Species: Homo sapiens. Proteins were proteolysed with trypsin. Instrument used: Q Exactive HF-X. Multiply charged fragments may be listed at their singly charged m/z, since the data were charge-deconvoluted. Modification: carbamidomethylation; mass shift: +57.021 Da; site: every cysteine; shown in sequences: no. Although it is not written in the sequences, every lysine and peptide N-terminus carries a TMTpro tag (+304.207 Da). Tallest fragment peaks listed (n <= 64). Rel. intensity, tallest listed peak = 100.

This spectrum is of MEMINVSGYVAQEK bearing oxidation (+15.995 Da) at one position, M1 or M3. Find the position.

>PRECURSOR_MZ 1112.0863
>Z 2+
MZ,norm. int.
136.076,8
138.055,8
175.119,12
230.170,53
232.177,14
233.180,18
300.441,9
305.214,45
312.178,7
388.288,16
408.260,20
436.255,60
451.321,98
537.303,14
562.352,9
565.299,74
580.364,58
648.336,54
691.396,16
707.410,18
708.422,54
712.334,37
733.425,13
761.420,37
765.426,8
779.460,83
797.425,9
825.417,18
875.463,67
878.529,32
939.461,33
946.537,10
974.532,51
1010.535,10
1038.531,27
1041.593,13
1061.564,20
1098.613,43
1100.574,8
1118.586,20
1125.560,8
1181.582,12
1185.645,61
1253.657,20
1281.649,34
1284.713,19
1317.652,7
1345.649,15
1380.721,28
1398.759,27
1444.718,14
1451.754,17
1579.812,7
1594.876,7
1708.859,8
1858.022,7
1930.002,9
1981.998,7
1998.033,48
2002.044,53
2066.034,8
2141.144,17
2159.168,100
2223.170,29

M3 is the site: MEM[Oxidation]INVSGYVAQEK. Ion(s) b1 at 436.255 and b2 at 565.299: match for M3, no match for M1.

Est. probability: 0.99
What each peak is:
mz,ion
451.321,y1
580.364,y2
708.422,y3
779.460,y4
878.529,y5
1041.593,y6
1098.613,y7
1185.645,y8
1284.713,y9
1398.759,y10
436.255,b1
565.299,b2
712.334,b3
825.417,b4
939.461,b5
1038.531,b6
1125.560,b7
1345.649,b9
1444.718,b10
562.352,y2-H2O
691.396,y3-NH3
1594.876,y12-CH4SO
648.336,b3-CH4SO
761.420,b4-CH4SO
875.463,b5-CH4SO
974.532,b6-CH4SO
1061.564,b7-CH4SO
1118.586,b8-CH4SO
1281.649,b9-CH4SO
1380.721,b10-CH4SO
1451.754,b11-CH4SO
1579.812,b12-CH4SO
1708.859,b13-CH4SO
408.260,a1
537.303,a2
797.425,a4
1010.535,a6
1317.652,a9
2223.170,precursor
136.076,immonium Y
305.214,whole tag